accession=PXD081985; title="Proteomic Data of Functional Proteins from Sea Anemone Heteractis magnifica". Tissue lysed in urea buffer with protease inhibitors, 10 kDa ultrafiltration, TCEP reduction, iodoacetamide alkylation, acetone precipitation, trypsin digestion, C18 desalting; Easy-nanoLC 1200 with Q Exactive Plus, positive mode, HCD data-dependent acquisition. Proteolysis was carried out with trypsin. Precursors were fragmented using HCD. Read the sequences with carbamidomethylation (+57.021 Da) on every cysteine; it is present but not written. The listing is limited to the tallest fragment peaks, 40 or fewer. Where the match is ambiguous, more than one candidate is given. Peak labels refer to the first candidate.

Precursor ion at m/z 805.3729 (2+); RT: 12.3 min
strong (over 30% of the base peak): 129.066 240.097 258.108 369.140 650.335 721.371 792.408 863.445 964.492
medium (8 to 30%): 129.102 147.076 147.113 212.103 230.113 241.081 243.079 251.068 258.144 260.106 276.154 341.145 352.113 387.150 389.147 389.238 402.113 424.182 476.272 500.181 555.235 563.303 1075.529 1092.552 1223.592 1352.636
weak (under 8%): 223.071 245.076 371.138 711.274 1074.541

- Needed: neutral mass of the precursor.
  1608.731 Da, i.e. (m/z − 1.00728) × 2.

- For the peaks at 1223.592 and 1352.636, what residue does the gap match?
  The gap amounts to 129.044; the matching residue is glutamate (E) at residue mass 129.043.

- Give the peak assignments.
  147.113,y(1) +K
276.154,y(2) +E
389.238,y(3) +L
476.272,y(4) +S
563.303,y(5) +S
650.335,y(6) +S
721.371,y(7) +A
792.408,y(8) +A
863.445,y(9) +A
964.492,y(10) +T
1092.552,y(11) +Q
1223.592,y(12) +M
1352.636,y(13) +E
258.108,b(2) +EQ
387.150,b(3) +E
129.102,y(1)-H2O
258.144,y(2)-H2O
1074.541,y(11)-H2O
1075.529,y(11)-NH3
240.097,b(2)-H2O
241.081,b(2)-NH3
369.140,b(3)-H2O
500.181,b(4)-H2O
230.113,a(2)
260.106,int. MQ
371.138,int. QEM-H2O
389.147,int. QEM

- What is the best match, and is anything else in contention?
  EQEMQTAAASSSLEK
Certainty: 99%

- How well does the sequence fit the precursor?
  A theoretical m/z of 805.3723 puts the error at +0.7 ppm.

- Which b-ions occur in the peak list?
  b2 and b3.

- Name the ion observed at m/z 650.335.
  For m/z 650.335, the assignment is y(6): the last 6 residues (SSSLEK), charge 1+.

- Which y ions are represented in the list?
  y1, y2, y3, y4, y5, y6, y7, y8, y9, y10, y11, y12 and y13.